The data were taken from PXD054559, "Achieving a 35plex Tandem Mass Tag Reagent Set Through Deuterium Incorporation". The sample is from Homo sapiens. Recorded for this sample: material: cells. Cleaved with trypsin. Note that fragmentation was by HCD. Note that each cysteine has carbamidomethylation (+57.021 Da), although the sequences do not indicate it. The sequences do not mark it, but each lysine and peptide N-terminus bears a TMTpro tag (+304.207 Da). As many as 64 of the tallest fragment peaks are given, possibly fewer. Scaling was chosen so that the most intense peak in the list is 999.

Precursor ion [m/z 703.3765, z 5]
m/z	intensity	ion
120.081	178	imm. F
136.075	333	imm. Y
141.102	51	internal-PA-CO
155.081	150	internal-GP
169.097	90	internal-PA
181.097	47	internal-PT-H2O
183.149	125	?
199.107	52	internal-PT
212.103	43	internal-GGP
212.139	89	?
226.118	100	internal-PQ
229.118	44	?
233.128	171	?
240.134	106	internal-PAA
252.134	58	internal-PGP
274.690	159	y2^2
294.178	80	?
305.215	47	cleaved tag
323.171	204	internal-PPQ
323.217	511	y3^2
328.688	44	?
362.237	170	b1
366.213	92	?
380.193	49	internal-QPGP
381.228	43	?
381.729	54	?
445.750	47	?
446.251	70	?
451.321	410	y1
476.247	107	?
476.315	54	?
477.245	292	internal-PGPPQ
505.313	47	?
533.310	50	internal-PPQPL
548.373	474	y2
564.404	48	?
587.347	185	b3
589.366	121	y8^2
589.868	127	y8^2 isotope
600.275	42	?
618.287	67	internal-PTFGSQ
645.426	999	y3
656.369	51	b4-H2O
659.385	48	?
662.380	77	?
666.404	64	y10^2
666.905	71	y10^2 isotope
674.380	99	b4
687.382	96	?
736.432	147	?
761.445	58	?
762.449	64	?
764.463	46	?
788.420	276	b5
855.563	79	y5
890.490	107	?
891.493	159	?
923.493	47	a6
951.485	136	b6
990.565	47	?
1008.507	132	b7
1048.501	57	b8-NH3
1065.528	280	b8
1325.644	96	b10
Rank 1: GPQSNYGGPYPAAPTFGSQPGPPQPLPPK
Confidence: very strong
Not ruled out: -
Formula: C150[13C]14H244N36[15N]4O45
Error: +2.2 ppm
Matched intensity: 76%
Backbone bonds with an ion: 14 of 28
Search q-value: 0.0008
Organism: Homo sapiens